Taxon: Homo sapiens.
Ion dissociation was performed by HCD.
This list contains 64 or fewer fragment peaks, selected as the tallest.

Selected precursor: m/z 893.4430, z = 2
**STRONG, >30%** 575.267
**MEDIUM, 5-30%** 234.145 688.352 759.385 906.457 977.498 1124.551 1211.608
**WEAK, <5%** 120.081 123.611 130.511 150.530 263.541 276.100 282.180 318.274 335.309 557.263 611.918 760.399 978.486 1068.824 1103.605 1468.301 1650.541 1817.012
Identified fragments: 234.145 -> y2 +SK; 575.267 -> y5 +PED; 688.352 -> y6 +L; 759.385 -> y7 +A; 906.457 -> y8 +F; 977.498 -> y9 +A; 1124.551 -> y10 +F; 1211.608 -> b11; 557.263 -> y5-H2O; 282.180 -> b3-H2O; 276.100 -> internal M(+15.99)Q; 120.081 -> Imm-F
ID: VSLM(+15.99)QSFAFALPEDSK
Estimated probability: 0.90
Calculated monoisotopic mass: 1784.8655 Da; Intensity explained: 83%; Cleavages seen: 7 of 15; Source protein: Cytochrome P450 2U1 (CYP2U1, Q7Z449); Taxon: Homo sapiens; Residues whose order the peaks leave open: V1-S6, P12-D14, S15-K16